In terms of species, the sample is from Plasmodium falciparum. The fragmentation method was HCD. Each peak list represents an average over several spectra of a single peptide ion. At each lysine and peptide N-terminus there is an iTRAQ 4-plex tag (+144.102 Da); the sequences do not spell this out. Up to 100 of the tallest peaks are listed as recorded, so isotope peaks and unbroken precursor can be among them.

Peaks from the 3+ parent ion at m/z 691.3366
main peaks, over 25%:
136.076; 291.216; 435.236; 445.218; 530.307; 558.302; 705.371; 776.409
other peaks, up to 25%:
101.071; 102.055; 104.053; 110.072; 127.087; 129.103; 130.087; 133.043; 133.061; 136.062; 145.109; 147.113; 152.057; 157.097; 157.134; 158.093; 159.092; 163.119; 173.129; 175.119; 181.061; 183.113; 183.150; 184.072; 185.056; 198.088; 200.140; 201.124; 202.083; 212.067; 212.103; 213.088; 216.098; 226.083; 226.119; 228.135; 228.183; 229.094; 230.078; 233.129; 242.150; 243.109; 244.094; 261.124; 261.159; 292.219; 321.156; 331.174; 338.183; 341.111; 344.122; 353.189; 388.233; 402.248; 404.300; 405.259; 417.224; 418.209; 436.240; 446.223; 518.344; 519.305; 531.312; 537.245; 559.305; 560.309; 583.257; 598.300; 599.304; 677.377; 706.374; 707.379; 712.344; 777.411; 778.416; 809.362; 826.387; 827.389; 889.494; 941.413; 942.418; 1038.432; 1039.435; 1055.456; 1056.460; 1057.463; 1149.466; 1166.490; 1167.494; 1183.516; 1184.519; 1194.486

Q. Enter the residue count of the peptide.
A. Peptide length = 16 residues.

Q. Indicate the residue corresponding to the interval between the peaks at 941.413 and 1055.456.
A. The observed gap, 114.043, agrees with the residue mass of asparagine (N), 114.043.

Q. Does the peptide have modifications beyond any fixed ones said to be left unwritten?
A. Negative.

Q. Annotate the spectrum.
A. 175.119 y1, 338.183 y2, 435.236 y3, 598.300 y4, 712.344 y5, 826.387 y6, 941.413 y7, 1055.456 y8, 1183.516 y9, 331.174 b2, 445.218 b3, 558.302 b4, 705.371 b5, 776.409 b6, 889.494 b7, 158.093 y1-NH3, 321.156 y2-NH3, 418.209 y3-NH3, 809.362 y6-NH3, 1038.432 y8-NH3, 1166.490 y9-NH3, 583.257 y9-H2O(2+), 417.224 a3, 530.307 a4, 677.377 a5, 200.140 int NL-CO, 202.083 int DN-CO, 228.135 int NL, 229.094 int NN, 230.078 int DN, 233.129 int YP-CO, 242.150 int IQ, 243.109 int QN, 261.124 int YP, 261.159 int LF, 344.122 int NDN, 101.071 Imm-Q, 136.076 Imm-Y, 145.109 tag ion, 436.240 y3+i, 446.223 b3+i, 531.312 a4+i, 559.305 b4+i, 560.309 b4+2i, 599.304 y4+i, 706.374 b5+i, 707.379 b5+2i, 777.411 b6+i, 778.416 b6+2i, 827.389 y6+i, 942.418 y7+i, 1039.435 y8-NH3+i, 1056.460 y8+i, 1057.463 y8+2i, 1167.494 y9-NH3+i, 1184.519 y9+i

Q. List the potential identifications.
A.
- ADNLFAIQNDNNYPYR (99%)

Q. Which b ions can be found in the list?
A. b2, b3, b4, b5, b6 and b7.

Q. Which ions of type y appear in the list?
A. y1, y2, y3, y4, y5, y6, y7, y8 and y9.

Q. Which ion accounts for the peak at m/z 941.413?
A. You are looking at y7 at m/z 941.413, which corresponds to the last 7 residues (DNNYPYR), charge 1+.